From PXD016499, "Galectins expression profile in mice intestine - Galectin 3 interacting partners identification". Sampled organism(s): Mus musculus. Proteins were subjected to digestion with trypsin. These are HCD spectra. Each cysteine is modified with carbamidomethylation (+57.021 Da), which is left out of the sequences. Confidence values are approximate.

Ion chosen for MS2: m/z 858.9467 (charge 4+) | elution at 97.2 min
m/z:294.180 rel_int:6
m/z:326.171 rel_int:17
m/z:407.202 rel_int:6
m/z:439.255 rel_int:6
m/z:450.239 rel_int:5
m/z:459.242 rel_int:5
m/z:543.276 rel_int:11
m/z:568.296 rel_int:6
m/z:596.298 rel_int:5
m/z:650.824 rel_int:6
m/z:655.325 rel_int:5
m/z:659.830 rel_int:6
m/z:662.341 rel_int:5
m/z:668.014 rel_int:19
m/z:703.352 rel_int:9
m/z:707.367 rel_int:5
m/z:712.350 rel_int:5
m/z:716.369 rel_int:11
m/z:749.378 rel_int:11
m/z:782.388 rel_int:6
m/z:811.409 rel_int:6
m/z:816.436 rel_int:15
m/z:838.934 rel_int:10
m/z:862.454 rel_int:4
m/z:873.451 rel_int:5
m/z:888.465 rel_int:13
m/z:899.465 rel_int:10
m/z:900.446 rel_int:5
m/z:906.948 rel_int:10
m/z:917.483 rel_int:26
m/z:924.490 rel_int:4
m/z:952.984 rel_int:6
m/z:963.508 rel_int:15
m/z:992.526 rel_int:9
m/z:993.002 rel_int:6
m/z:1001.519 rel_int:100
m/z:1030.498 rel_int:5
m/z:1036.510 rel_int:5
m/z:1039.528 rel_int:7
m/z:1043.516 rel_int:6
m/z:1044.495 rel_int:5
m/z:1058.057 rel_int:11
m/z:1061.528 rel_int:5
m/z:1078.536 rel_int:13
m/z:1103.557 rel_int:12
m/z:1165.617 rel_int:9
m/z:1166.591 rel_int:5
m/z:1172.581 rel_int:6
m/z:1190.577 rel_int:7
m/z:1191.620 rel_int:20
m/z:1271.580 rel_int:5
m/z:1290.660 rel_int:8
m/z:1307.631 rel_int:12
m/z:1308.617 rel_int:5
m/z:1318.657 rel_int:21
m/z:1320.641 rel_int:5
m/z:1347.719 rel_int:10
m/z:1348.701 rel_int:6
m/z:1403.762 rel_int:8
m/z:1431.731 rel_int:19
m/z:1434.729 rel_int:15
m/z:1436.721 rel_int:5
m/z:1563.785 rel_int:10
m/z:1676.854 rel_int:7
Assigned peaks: 326.171: int(PEV); 407.202: b3+; 439.255: int(LPEV); 450.239: b8-H2O++; 459.242: b8++; 543.276: b9-H2O++; 568.296: int(PEVLE); 650.824: b11-H2O++; 655.325: int(PEVLES); 659.830: b11++; 662.341: y5+; 668.014: y18+++; 703.352: b6+; 707.367: b12-H2O++; 716.369: b12++; 749.378: y6+; 782.388: y14++; 816.436: b7+; 838.934: y15++; 862.454: y7+; 888.465: y16++; 899.465: b8-H2O+; 900.446: b8-NH3+; 917.483: b8+; 952.984: y17++; 963.508: y8+; 992.526: y18-H2O++; 993.002: y18-NH3++; 1001.519: y18++; 1043.516: b18++; 1058.057: y19++; 1061.528: y9-NH3+; 1078.536: y9+; 1103.557: b9+; 1165.617: y21++; 1172.581: b10-H2O+; 1190.577: b10+; 1191.620: y10+; 1290.660: a11+; 1318.657: b11+; 1347.719: y12+; 1431.731: b12+; 1434.729: y13+; 1436.721: b26++; 1563.785: y14+; 1676.854: y15+
Proposed sequence: SYRPAQLTWSQLPEVLESGVLDTLSTEERK
Match confidence: 99%
Molecular formula: C151H242N40O51
Precursor error: +0.1 ppm
Intensity explained: 83%